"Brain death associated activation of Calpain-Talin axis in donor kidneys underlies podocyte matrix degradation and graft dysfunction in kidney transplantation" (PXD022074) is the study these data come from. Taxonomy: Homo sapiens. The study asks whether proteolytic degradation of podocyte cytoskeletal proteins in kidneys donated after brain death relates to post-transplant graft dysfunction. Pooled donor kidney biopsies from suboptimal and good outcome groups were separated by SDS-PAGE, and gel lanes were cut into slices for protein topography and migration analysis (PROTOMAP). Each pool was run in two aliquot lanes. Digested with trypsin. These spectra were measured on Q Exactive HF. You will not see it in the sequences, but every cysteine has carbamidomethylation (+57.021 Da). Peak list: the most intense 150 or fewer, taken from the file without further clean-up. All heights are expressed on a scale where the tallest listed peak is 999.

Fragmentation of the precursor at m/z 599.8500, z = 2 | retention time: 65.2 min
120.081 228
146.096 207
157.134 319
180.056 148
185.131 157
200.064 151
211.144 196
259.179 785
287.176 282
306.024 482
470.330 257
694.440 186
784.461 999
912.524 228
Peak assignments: {"784.461": "y(7)", "912.524": "y(8)", "287.176": "b(3)", "259.179": "a(3)"}
Candidates, best first:
* KGTQTSPVPRK 0.60
Neutral mass: 1197.685 Da